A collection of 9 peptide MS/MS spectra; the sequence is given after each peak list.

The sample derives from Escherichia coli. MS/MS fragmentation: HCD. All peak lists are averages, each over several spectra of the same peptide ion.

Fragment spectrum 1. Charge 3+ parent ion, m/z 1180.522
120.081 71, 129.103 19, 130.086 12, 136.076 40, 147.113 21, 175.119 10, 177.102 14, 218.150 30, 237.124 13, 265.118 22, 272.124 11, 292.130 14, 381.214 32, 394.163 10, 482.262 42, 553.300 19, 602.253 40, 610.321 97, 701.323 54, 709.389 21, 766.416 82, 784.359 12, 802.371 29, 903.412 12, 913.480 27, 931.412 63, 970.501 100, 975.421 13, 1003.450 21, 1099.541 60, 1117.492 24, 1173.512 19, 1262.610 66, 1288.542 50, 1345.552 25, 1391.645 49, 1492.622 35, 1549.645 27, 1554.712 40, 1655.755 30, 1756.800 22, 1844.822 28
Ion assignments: 147.11 = y1 +K | 218.15 = y2 +A | 381.21 = y3 +Y | 482.26 = y4 +T | 553.30 = y5 +A | 610.32 = y6 +G | 709.39 = y7 +V | 766.42 = y8 +G | 913.48 = y9 +F | 970.50 = y10 +G | 1099.54 = y11 +E | 1262.61 = y12 +Y | 1391.65 = y13 +E | 1554.71 = y14 +Y | 1655.76 = y15 +T | 1756.80 = y16 +T | 602.25 = b5 | 701.32 = b6 +V | 802.37 = b7 +T | 931.41 = b8 +E | 1173.51 = b11 +ANG | 1288.54 = b12 +D | 1345.55 = b13 +G | 1492.62 = b14 +F | 1549.65 = b15 +G | 129.10 = y1-H2O | 130.09 = y1-NH3 | 784.36 = b7-H2O | 903.41 = a8 | 237.12 = int(TY-CO) | 265.12 = int(TY) | 292.13 = int(GFS) | 394.16 = int(TYE) | 120.08 = imm F | 136.08 = imm Y
Peptide call: NDRTDVTEANGDGFGFSTTYEYEGFGVGATYAK [99%]
Mods: none

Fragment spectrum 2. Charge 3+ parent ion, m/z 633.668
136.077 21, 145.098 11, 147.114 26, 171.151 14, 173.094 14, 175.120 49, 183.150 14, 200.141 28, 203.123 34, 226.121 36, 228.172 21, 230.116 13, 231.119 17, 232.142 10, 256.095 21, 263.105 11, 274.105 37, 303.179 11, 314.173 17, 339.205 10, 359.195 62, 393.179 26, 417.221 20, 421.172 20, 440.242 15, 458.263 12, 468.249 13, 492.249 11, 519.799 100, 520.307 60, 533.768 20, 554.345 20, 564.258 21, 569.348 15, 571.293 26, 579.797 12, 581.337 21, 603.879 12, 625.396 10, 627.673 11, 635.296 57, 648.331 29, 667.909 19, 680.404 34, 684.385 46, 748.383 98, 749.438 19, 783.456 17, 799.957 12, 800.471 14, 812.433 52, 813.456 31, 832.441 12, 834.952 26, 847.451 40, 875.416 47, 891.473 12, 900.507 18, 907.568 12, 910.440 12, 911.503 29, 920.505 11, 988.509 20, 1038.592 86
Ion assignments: 175.12 = y1 +R | 303.18 = y2 +Q | 579.80 = y11^2+ | 648.33 = y12^2+ +H | 834.95 = y15^2+ +FLL | 231.12 = b2 +MV | 571.29 = y11-NH3^2+ | 203.12 = a2 | 627.67 = parent-H2O^3+
Peptide call: MVFLLHGGKDGEQLAQR [90%]
Mods: none
Probably co-isolated: RVAALEGDVLGSYQHGAR, 3+, precursor 633.67. Ions: 440.24 = y4 | 812.43 = b8 | 875.42 = y8 | 911.50 = b9 | 988.51 = y9

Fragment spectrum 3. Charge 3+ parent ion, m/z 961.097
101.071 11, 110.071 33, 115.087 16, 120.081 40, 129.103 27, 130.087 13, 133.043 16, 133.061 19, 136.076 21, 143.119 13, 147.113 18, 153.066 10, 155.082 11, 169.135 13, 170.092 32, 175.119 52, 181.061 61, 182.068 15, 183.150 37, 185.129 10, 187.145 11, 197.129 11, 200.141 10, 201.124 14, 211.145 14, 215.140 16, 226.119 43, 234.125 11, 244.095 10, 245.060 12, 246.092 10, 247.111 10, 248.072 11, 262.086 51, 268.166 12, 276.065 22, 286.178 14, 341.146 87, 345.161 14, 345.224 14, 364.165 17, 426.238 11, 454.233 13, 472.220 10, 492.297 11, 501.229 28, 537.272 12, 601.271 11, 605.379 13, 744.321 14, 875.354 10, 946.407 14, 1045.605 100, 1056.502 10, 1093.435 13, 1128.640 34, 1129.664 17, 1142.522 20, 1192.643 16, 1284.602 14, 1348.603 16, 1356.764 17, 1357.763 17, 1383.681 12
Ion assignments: 147.11 = y1 +K | 364.17 = y3 +C(+57.02)G | 501.23 = y4 +H | 744.32 = y6 +NE | 875.35 = y7 +M | 946.41 = y8 +A | 1093.44 = y9 +M(+15.99) | 1348.60 = y12 +AAL | 262.09 = b2 +NM(+15.99) | 472.22 = b4 +PI | 129.10 = y1-H2O | 130.09 = y1-NH3 | 1142.52 = y10-CH4SO | 1284.60 = y12-CH4SO | 245.06 = b2-NH3 | 454.23 = b4-H2O | 110.07 = imm H | 133.04 = imm C(cam)
Peptide call: NM(+15.99)PIGSGLGSSAC(+57.02)SVVAALM(+15.99)AMNEHC(+57.02)GK [90%]
Mods: oxidation on M2, carbamidomethylation on C13, oxidation on M20 and carbamidomethylation on C26

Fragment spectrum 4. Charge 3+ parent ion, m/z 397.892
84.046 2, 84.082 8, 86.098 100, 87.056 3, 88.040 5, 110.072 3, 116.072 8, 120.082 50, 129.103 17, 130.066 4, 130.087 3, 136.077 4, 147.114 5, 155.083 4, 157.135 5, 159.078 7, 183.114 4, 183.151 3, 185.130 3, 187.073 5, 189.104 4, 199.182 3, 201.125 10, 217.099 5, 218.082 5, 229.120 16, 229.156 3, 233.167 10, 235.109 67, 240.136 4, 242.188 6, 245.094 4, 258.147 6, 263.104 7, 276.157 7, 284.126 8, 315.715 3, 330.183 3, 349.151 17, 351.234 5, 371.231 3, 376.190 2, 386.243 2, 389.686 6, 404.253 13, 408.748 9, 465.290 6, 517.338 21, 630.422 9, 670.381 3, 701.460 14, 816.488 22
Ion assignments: 147.11 = y1 +K | 276.16 = y2 +E | 404.25 = y3 +K | 517.34 = y4 +I | 630.42 = y5 +I | 315.72 = y5^2+ | 701.46 = y6 +A | 351.23 = y6^2+ | 816.49 = y7 +D | 408.75 = y7^2+ | 465.29 = y8^2+ +I | 263.10 = b2 +N(+0.98)F | 376.19 = b3 +I | 129.10 = y1-H2O | 130.09 = y1-NH3 | 258.15 = y2-H2O | 386.24 = y3-H2O | 245.09 = b2-H2O | 88.04 = a1 | 235.11 = a2 | 157.14 = int(AI-CO) | 159.08 = int(DA-CO) | 185.13 = int(AI) | 187.07 = int(DA) | 201.13 = int(ID-CO) | 229.12 = int(ID) | 242.19 = int(IK) | 371.23 = int(IKE) | 84.05 = imm E-H2O | 84.08 = imm K-NH3 | 86.10 = imm L/I | 120.08 = imm F
Peptide call: N(+0.98)FIDAIIKEK [99%]
Mods: deamidation on N1

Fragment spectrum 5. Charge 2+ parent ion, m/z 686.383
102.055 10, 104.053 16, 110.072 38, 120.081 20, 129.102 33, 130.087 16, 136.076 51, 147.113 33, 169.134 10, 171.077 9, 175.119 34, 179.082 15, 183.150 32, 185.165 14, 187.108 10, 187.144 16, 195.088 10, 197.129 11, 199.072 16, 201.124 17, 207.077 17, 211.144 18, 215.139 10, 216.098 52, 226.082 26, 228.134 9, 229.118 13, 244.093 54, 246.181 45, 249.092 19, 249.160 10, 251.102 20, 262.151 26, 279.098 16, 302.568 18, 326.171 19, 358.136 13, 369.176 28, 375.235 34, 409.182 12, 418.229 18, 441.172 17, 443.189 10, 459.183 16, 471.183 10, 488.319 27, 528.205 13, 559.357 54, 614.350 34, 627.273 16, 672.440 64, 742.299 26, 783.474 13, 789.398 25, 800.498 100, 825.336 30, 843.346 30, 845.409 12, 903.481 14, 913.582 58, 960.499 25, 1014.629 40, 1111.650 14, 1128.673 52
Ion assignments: 175.12 = y1 +R | 262.15 = y2 +S | 375.24 = y3 +I | 488.32 = y4 +I | 559.36 = y5 +A | 672.44 = y6 +L | 800.50 = y7 +Q | 913.58 = y8 +L | 1014.63 = y9 +T | 1128.67 = y10 +N | 244.09 = b2 +NE | 358.14 = b3 +N | 459.18 = b4 +T | 783.47 = y7-NH3 | 1111.65 = y10-NH3 | 226.08 = b2-H2O | 441.17 = b4-H2O | 216.10 = a2 | 187.14 = int(TL-CO) | 197.13 = int(TL-H2O) | 201.12 = int(IS) | 215.14 = int(TL) | 102.06 = imm E
Peptide call: NENTLQLAIISR [99%]
Mods: none

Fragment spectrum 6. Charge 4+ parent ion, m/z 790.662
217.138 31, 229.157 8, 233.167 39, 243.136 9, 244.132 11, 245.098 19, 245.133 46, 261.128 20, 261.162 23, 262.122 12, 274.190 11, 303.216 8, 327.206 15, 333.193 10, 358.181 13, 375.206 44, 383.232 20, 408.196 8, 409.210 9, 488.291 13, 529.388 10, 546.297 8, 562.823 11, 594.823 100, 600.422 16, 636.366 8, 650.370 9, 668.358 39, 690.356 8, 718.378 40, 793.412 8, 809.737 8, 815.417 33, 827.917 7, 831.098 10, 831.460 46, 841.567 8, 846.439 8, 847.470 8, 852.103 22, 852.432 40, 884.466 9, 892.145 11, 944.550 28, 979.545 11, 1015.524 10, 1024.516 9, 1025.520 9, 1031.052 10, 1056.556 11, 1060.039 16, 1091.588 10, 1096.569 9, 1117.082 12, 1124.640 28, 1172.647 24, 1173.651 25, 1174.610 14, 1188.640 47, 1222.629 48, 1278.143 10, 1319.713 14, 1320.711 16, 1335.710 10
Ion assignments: 333.19 = y3 +ASR | 650.37 = y6 +AFV | 1056.56 = y9 +YDK | 827.92 = y14^2+ | 884.47 = y15^2+ +I | 1031.05 = y18^2+ +GHV | 1096.57 = y19^2+ +M | 892.15 = y24^3+
Peptide call: NGSNIALLNAMGHVIIEENLYDKAFVASR [90%]
Mods: none

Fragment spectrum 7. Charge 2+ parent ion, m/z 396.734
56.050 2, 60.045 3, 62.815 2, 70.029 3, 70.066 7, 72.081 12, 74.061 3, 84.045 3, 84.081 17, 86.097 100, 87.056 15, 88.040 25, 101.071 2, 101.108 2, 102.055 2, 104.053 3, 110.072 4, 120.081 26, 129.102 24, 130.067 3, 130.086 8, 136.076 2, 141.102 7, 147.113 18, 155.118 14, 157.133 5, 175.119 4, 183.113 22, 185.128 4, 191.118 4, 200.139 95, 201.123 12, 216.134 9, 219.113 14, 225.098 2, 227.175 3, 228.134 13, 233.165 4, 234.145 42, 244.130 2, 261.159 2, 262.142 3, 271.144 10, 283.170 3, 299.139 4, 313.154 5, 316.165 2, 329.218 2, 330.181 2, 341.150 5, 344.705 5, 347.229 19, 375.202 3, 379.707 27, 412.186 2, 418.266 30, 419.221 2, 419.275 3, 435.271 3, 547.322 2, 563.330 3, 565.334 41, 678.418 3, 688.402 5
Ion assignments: 147.11 = y1 +K | 234.15 = y2 +S | 347.23 = y3 +L | 418.27 = y4 +A | 565.33 = y5 +F | 283.17 = y5^2+ | 678.42 = y6 +L | 228.13 = b2 +NL | 375.20 = b3 +F | 129.10 = y1-H2O | 130.09 = y1-NH3 | 216.13 = y2-H2O | 329.22 = y3-H2O | 201.12 = y4-NH3^2+ | 547.32 = y5-H2O | 87.06 = a1 | 200.14 = a2 | 157.13 = int(AL-CO) | 185.13 = int(AL) | 191.12 = int(FA-CO) | 219.11 = int(FA) | 233.17 = int(LF-CO) | 261.16 = int(LF) | 60.05 = imm S | 84.08 = imm K-NH3 | 86.10 = imm L/I | 101.11 = imm K | 120.08 = imm F | 419.28 = y4 isotope
Peptide call: NLFALSK [99%]
Mods: none

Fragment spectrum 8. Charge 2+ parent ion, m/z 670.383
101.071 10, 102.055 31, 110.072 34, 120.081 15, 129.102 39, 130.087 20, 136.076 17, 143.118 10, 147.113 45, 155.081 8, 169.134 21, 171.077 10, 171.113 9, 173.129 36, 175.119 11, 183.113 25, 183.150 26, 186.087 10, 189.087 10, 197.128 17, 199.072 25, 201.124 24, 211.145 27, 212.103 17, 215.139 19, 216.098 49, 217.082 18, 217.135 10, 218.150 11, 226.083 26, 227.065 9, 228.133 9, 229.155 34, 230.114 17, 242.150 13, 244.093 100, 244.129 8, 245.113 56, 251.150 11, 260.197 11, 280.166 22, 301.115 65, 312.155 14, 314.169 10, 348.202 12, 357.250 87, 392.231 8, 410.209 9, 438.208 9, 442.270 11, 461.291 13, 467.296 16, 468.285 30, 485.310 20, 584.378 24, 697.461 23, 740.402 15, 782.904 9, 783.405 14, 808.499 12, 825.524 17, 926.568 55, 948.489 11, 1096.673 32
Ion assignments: 147.11 = y1 +K | 260.20 = y2 +L | 357.25 = y3 +P | 485.31 = y4 +Q | 584.38 = y5 +V | 697.46 = y6 +L | 825.52 = y7 +Q | 926.57 = y8 +T | 1096.67 = y10 +GL | 244.09 = b2 +NE | 301.12 = b3 +G | 129.10 = y1-H2O | 130.09 = y1-NH3 | 467.30 = y4-H2O | 468.29 = y4-NH3 | 808.50 = y7-NH3 | 226.08 = b2-H2O | 227.07 = b2-NH3 | 216.10 = a2 | 143.12 = int(GL-CO) | 171.11 = int(GL) | 183.15 = int(PL-CO) | 197.13 = int(LT-H2O) | 211.15 = int(PL) | 212.10 = int(TQ-H2O) | 215.14 = int(LT) | 228.13 = int(VQ) | 230.11 = int(TQ) | 242.15 = int(QL) | 442.27 = int(TQLV) | 101.07 = imm Q | 102.06 = imm E
Peptide call: NEGLTQLVQPLK [99%]
Mods: none

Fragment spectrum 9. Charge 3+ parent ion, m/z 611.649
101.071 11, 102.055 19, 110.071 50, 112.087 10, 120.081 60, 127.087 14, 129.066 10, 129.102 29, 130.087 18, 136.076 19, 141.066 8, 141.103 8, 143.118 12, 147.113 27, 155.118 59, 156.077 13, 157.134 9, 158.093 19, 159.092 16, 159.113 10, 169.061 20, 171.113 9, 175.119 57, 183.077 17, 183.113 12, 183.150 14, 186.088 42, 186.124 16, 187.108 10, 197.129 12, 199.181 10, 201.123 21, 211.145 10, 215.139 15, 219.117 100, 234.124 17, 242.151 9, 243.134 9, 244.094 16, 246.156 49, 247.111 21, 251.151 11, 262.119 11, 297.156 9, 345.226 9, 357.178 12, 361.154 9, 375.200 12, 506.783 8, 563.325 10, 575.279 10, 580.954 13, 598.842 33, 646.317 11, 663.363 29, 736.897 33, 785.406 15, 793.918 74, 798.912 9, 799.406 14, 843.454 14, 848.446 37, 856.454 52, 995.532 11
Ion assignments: 175.12 = y1 +R | 246.16 = y2 +A | 375.20 = y3 +E | 575.28 = y5 +AE | 646.32 = y6 +A | 856.45 = y8 +PL | 506.78 = y9^2+ +R | 563.33 = y10^2+ +L | 598.84 = y11^2+ +A | 663.36 = y12^2+ +E | 736.90 = y13^2+ +F | 793.92 = y14^2+ +N | 843.45 = y15^2+ +V | 247.11 = b2 +M(+15.99)V | 361.15 = b3 +N | 158.09 = y1-NH3 | 995.53 = y9-NH3 | 183.11 = b2-CH4SO | 297.16 = b3-CH4SO | 219.12 = a2 | 183.15 = int(PL-CO) | 211.15 = int(PL) | 234.12 = int(NF-CO) | 262.12 = int(NF) | 102.06 = imm E | 112.09 = imm R-NH3 | 120.08 = imm F
Peptide call: M(+15.99)VNFEALRPLAAEEAR [99%]
Mods: oxidation on M1